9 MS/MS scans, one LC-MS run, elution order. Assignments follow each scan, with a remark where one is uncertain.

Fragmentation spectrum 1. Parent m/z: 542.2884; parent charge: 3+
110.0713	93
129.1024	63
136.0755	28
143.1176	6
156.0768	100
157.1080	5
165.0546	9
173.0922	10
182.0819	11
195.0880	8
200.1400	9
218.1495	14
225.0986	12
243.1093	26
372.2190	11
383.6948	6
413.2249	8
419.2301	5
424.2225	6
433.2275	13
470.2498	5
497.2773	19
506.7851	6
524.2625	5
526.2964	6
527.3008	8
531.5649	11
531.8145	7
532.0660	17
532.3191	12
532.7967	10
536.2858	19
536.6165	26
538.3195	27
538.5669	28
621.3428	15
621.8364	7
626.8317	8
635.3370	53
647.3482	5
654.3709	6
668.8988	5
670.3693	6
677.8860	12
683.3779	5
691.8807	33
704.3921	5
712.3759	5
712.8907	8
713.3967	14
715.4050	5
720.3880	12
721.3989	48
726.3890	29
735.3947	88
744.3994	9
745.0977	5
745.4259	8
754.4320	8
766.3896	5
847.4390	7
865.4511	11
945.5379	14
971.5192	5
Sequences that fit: {"RQQLQTTRQELSH": "good, 95%"}
Mods: none
Monoisotopic mass: 1623.8441 Da
Intensity explained: 46%
Bond coverage: 6 of 12
Ions assigned: 156.0768 (y1) | 243.1093 (y2) | 413.2249 (b3) | 654.3709 (b5) | 506.7851 (b8^2) | 635.3370 (b10^2) | 691.8807 (b11^2) | 735.3947 (b12^2) | 225.0986 (y2-H2O) | 626.8317 (b10-NH3^2) | 726.3890 (b12-H2O^2) | 536.2858 (p-H2O^3) | 536.6165 (p-NH3^3) | 110.0713 (imm H)

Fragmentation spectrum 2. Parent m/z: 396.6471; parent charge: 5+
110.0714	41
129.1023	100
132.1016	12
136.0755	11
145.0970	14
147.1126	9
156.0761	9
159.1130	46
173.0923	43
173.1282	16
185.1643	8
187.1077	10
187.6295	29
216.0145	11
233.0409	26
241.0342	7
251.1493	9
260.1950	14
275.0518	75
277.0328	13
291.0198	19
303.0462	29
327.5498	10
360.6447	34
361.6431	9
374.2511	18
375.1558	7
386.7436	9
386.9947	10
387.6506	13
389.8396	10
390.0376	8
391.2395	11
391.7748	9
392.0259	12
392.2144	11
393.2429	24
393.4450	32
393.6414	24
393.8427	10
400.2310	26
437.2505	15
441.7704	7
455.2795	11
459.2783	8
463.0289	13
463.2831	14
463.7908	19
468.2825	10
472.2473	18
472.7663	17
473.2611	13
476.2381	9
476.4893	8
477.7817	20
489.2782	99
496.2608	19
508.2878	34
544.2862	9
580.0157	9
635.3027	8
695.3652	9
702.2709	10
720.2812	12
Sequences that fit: {"KKGRGKVTAVHKANIMKL": "fair, 70%"}
Ions assigned: 132.1016 (y1) | 260.1950 (y2) | 391.2395 (y3) | 477.7817 (y8^2) | 129.1023 (b2^2) | 463.7908 (b9^2) | 455.2795 (b9-NH3^2) | 393.2429 (p-NH3^5) | 110.0714 (imm H) | 393.4450 (p-NH3^5 M+1)

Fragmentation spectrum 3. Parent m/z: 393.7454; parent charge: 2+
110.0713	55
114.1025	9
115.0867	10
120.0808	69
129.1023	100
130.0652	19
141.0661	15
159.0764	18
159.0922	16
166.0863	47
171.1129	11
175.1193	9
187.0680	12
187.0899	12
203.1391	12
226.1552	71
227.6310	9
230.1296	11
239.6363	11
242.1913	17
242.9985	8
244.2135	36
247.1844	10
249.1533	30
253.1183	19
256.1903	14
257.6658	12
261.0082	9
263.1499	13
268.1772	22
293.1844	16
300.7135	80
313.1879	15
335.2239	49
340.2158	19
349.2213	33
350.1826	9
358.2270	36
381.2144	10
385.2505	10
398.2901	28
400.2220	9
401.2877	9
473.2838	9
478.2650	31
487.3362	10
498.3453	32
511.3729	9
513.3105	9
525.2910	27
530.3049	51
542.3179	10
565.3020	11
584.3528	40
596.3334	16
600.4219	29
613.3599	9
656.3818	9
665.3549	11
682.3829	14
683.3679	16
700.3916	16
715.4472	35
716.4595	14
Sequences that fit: {"ADLRKLA": "good, 85%"}
Mods: none
Monoisotopic mass: 785.4759 Da
Intensity explained: 24%
Bond coverage: 5 of 6
Ions assigned: 203.1391 (y2) | 487.3362 (y4) | 600.4219 (y5) | 300.7135 (y5^2) | 715.4472 (y6) | 358.2270 (y6^2) | 584.3528 (b5) | 349.2213 (b6^2) | 340.2158 (b6-H2O^2) | 159.0764 (a2) | 398.2901 (int. LRK) | 511.3729 (int. LRKL)

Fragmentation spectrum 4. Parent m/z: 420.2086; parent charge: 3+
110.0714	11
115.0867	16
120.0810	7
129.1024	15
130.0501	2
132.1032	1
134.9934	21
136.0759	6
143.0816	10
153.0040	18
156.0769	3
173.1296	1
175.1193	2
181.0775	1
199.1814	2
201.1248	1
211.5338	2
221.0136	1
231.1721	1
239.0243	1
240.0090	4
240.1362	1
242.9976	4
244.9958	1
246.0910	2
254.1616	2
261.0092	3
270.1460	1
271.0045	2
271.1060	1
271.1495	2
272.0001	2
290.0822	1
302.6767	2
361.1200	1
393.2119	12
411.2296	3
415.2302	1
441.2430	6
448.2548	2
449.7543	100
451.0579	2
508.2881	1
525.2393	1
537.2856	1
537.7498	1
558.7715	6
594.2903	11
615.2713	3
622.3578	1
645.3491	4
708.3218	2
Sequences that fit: {"AACDPRHGRYL": "good, 95%"}
Mods: none
Monoisotopic mass: 1257.6037 Da
Intensity explained: 58%
Bond coverage: 7 of 10
Ions assigned: 132.1032 (y1) | 508.2881 (y4) | 645.3491 (y5) | 449.7543 (y7^2) | 558.7715 (y9^2) | 594.2903 (y10^2) | 143.0816 (b2) | 246.0910 (b3) | 361.1200 (b4) | 441.2430 (y7-NH3^2) | 115.0867 (a2) | 254.1616 (int. PR) | 290.0822 (int. ACD) | 110.0714 (imm H) | 136.0759 (imm Y)

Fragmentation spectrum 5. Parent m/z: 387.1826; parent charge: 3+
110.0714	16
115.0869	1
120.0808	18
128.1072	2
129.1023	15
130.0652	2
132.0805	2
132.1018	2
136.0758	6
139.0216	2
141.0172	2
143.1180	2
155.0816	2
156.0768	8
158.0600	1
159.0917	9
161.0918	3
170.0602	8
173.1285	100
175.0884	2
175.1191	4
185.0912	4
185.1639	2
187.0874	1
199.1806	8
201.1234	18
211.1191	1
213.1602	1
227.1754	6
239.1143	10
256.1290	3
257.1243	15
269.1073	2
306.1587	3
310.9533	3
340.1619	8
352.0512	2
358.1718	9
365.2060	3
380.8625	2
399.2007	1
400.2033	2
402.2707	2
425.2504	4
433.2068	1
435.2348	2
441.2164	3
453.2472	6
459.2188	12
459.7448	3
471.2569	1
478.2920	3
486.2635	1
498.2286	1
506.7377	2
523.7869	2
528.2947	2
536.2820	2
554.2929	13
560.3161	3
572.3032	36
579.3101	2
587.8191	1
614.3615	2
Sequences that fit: no confident match

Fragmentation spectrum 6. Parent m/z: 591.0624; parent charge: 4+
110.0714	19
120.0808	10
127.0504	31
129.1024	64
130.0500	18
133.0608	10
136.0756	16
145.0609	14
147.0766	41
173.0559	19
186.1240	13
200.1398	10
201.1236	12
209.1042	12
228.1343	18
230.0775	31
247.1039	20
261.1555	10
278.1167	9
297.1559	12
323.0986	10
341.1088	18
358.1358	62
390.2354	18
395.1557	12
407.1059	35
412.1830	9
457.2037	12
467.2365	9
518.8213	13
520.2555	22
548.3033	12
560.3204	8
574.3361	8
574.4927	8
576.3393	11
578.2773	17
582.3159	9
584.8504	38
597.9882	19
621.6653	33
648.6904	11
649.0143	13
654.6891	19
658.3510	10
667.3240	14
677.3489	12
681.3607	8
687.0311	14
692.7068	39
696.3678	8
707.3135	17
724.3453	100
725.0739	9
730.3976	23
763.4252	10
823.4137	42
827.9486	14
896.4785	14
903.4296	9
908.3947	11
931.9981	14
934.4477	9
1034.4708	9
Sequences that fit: {"GDLNVAHEEIDLRNPKGNKKN": "firm, 99%"}
Mods: none
Monoisotopic mass: 2360.2197 Da
Intensity explained: 28%
Bond coverage: 11 of 20
Ions assigned: 133.0608 (y1) | 261.1555 (y2) | 560.3204 (y5) | 584.8504 (y10^2) | 390.2354 (y10^3) | 763.4252 (y13^2) | 827.9486 (y14^2) | 896.4785 (y15^2) | 597.9882 (y15^3) | 931.9981 (y16^2) | 621.6653 (y16^3) | 654.6891 (y17^3) | 692.7068 (y18^3) | 730.3976 (y19^3) | 173.0559 (b2) | 576.3393 (y10-NH3^2) | 145.0609 (a2) | 110.0714 (imm H)
Looks chimeric with: DNQVGFKNMQ (2+, m/z 590.78): 147.0766 (y1) | 230.0775 (b2) | 278.1167 (y2) | 358.1358 (b3) | 457.2037 (b4) | 520.2555 (y4) | 667.3240 (y5) | 724.3453 (y6) | 823.4137 (y7) | 903.4296 (b8) | 1034.4708 (b9)

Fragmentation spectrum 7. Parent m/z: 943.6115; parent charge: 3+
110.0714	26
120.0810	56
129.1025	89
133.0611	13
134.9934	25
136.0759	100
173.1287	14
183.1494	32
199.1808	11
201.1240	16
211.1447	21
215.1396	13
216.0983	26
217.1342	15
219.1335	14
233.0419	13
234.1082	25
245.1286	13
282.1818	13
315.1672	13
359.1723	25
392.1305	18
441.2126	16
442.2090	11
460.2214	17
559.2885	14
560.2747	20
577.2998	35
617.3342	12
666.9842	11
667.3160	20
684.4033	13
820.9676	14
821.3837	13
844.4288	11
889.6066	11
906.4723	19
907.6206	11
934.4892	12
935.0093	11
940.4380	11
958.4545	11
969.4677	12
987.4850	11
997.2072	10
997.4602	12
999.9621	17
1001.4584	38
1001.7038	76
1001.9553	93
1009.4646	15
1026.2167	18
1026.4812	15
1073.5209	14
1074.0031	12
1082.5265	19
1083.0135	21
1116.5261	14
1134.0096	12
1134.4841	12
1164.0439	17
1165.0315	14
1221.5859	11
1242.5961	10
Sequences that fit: none found

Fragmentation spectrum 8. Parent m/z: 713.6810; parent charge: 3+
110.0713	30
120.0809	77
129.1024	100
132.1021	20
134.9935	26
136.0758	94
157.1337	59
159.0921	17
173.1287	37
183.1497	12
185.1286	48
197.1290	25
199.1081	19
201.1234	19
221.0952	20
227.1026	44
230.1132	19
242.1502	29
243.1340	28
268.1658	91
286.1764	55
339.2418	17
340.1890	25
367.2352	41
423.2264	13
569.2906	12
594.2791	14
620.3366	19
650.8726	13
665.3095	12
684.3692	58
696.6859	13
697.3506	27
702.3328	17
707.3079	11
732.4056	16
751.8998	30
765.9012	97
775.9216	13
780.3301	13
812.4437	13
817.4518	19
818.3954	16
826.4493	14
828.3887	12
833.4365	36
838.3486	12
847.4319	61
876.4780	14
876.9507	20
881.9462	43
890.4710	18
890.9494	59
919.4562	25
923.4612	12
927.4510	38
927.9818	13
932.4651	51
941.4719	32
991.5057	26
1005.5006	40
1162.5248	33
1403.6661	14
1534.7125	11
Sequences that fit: no peptide assigned

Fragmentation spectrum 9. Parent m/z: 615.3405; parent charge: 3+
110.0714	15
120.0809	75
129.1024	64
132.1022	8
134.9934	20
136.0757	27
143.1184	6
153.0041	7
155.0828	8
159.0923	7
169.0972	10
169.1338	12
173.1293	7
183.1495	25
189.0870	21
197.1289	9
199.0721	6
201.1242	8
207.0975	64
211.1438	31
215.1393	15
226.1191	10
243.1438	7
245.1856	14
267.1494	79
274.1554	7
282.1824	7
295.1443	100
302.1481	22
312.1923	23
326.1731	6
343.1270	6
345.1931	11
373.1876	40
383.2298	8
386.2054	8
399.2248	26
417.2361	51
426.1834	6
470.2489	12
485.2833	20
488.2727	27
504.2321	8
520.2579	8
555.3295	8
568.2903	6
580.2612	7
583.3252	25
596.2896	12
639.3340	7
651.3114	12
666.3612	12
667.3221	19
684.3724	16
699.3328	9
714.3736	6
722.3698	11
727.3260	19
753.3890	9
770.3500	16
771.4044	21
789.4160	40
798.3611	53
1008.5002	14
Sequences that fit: no peptide assigned

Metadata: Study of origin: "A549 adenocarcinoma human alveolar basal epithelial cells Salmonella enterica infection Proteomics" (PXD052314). Species in the dataset: Escherichia coli and Homo sapiens. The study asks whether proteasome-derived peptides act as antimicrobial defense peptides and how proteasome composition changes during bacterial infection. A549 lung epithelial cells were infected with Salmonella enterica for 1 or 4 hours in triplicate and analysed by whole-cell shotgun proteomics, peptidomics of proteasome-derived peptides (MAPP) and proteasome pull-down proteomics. Digestion: none; peptides measured without protease treatment. These are HCD spectra acquired on Orbitrap Exploris 480.